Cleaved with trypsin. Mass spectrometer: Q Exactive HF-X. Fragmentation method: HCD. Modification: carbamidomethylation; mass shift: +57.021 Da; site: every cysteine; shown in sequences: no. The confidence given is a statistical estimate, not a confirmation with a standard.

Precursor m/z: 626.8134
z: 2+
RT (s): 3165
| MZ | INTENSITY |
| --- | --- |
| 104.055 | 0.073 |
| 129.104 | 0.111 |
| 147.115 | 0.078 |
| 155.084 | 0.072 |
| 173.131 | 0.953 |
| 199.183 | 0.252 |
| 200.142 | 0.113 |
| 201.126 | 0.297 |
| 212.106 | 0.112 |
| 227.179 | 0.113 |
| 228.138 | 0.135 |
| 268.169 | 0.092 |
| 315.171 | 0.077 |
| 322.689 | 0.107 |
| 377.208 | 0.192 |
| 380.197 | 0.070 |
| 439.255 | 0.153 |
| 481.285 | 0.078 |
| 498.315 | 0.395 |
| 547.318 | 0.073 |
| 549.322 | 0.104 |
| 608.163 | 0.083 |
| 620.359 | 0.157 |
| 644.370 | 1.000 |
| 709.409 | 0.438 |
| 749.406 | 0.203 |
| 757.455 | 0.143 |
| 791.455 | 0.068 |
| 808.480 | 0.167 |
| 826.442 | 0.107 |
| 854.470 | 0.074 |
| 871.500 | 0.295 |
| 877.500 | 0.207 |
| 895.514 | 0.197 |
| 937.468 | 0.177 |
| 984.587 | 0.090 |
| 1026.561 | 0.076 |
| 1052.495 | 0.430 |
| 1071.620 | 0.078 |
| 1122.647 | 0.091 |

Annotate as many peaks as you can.
y4 549.322, y5 620.359, y6 749.406, y8 937.468, y9 1052.495, b2 201.126, a2 173.131, imm M 104.055

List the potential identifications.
{"SIDGMEAFLNR": "confident, 99%"}

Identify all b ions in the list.
b2.

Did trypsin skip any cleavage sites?
None were missed.